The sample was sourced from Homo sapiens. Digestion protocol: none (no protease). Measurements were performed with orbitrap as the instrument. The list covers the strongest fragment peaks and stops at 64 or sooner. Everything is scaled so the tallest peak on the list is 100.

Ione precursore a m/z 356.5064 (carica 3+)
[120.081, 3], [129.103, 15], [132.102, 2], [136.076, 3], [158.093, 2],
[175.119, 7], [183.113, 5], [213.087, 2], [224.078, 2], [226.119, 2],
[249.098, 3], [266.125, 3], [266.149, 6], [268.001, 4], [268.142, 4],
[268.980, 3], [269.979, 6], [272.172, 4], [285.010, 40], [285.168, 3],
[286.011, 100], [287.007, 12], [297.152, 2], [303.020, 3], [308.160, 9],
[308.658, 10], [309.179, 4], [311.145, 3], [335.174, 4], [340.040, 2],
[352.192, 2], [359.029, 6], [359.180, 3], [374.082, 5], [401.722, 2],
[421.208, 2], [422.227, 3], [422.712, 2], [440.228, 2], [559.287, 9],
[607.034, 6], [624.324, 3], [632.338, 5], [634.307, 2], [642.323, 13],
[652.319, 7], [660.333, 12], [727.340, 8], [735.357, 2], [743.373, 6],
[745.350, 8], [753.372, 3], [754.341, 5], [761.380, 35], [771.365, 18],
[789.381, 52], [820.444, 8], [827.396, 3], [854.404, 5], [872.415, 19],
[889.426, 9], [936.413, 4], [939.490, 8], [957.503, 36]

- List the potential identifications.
  #1 HQRHTEM(+15.99)I [0.99]

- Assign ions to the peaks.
  789.381 is b6; 761.380 is a6; 872.415 is b7-CH4SO; 771.365 is b6-H2O; 642.323 is b5-H2O; 660.333 is b5; 559.287 is b4; 632.338 is a5; 335.174 is precursor-CH4SO³⁺; 936.413 is b7; 422.227 is b3; 266.125 is b2; 249.098 is b2-NH3; 132.102 is y1

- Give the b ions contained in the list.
  b2, b3, b4, b5, b6 and b7.

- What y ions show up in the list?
  y1.

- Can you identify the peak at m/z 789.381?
  The peak at m/z 789.381 is the ion b6, which here means the first 6 residues (HQRHTE), charge 1+.